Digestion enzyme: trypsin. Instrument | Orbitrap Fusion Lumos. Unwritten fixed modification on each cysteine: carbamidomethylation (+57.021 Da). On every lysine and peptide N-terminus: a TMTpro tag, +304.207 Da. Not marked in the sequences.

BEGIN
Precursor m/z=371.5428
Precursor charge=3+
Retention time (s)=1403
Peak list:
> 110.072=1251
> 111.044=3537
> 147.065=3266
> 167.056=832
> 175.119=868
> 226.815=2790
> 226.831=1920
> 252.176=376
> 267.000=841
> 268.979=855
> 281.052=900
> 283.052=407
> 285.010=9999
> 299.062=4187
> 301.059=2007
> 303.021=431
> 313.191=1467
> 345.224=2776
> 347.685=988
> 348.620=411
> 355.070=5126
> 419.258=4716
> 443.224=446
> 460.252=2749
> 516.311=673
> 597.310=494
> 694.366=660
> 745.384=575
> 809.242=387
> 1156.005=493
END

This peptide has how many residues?
7 residues in total.

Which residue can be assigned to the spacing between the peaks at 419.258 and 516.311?
The gap comes to 97.053. The residue that fits is proline (P), residue mass 97.053.

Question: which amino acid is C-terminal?
That is arginine (R).

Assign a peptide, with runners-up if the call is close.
{"NPHN[+0.9840]AVR": "secure"}

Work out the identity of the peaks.
110.072 [H immonium] | 175.119 [y1] | 345.224 [y3] | 347.685 [y6(2+)] | 419.258 [b1] | 443.224 [y4-17] | 460.252 [y4] | 516.311 [b2] | 597.310 [y5] | 694.366 [y6]

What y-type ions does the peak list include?
y1, y3, y4, y5 and y6.

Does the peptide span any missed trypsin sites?
No.

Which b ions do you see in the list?
b1 and b2.